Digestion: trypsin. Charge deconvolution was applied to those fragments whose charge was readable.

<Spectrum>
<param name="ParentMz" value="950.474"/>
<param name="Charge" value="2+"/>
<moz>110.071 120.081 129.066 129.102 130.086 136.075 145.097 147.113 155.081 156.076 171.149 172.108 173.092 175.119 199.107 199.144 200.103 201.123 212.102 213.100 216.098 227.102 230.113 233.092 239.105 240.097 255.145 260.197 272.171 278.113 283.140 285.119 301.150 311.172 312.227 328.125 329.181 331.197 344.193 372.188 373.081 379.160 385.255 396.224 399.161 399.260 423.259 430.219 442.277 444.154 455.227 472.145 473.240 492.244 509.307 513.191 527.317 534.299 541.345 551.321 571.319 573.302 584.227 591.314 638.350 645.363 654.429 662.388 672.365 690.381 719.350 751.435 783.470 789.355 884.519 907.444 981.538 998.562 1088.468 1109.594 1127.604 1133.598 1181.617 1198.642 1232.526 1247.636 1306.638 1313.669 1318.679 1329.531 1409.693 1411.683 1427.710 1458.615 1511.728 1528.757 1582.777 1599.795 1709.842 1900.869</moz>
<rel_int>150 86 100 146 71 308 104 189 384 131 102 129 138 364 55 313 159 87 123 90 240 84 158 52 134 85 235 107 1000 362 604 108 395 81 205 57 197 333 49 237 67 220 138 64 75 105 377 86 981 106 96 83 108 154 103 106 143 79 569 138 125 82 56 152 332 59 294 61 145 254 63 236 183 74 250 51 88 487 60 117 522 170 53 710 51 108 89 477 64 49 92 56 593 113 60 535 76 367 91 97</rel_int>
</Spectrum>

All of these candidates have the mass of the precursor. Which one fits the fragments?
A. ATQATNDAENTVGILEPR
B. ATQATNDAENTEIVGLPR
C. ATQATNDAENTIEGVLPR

Choose B, ATQATNDAENTEIVGLPR. The b and y ions that match come to 15 for A, 19 for B and 17 for C.

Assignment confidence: 99%
What each peak is: a2 = 145.097, b2-H2O = 155.081, QA-CO internal = 172.108, b2 = 173.092, y1 = 175.119, QA internal = 200.103, TQ-H2O internal = 212.102, TN internal = 216.098, TQ internal = 230.113, y2-NH3 = 255.145, y2 = 272.171, b3-H2O = 283.140, b3 = 301.150, a4 = 344.193, b4 = 372.188, y3 = 385.255, y4 = 442.277, b5-H2O = 455.227, b5 = 473.240, y5 = 541.345, y11-NH3^2+ = 591.314, y6 = 654.429, y7 = 783.470, y8 = 884.519, y9-NH3 = 981.538, y9 = 998.562, y10-H2O = 1109.594, y10 = 1127.604, y11-NH3 = 1181.617, y11 = 1198.642, y12 = 1313.669, y13-H2O = 1409.693, y13 = 1427.710, y14-NH3 = 1511.728, y14 = 1528.757, y15-NH3 = 1582.777, y15 = 1599.795, y16-H2O = 1709.842